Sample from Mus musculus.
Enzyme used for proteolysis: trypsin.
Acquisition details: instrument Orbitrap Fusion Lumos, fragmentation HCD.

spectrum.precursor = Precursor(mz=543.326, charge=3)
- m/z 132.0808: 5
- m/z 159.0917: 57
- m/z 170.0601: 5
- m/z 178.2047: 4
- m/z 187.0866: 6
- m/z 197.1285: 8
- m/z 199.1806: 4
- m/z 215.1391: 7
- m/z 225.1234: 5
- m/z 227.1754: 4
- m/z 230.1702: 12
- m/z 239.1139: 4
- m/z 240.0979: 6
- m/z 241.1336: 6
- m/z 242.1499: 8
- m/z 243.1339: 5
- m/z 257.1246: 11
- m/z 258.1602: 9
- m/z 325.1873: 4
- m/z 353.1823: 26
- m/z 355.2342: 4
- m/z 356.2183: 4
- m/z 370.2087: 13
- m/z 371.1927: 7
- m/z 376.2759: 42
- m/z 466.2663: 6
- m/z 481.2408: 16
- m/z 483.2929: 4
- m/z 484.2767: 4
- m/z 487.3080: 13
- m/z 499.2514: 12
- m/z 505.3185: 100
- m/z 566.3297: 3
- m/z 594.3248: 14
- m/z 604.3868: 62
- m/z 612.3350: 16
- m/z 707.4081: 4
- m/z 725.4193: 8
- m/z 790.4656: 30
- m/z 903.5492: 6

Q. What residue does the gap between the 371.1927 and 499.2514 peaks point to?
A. With a residue mass of 128.0586, glutamine (Q) matches the gap of 128.0587.

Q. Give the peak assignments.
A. 376.2759 y1 +K(+229.16); 505.3185 y2 +E; 604.3868 y3 +V; 790.4656 y4 +W; 903.5492 y5 +I; 243.1339 b2 +EL; 371.1927 b3 +Q; 499.2514 b4 +Q; 612.3350 b5 +I; 725.4193 b6 +L; 487.3080 y2-H2O; 225.1234 b2-H2O; 353.1823 b3-H2O; 481.2408 b4-H2O; 594.3248 b5-H2O; 707.4081 b6-H2O; 215.1391 a2; 199.1806 int(IL-CO); 227.1754 int(IL); 242.1499 int(LQ); 257.1246 int(QQ); 355.2342 int(QIL); 370.2087 int(LQQ); 483.2929 int(LQQI); 159.0917 immonium W; 230.1702 intact tag

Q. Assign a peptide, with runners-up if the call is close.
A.
#1 ELQQILIWVEK(+229.16)	0.99

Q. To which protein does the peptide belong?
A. Cytochrome P450 4A14 (Cyp4a14, O35728), residues 68 to 78.

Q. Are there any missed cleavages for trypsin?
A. It has none.

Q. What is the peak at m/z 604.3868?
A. The identity of the m/z 604.3868 peak is y3: the last 3 residues (VEK), charge 1+.

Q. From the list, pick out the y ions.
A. y1, y2, y3, y4 and y5.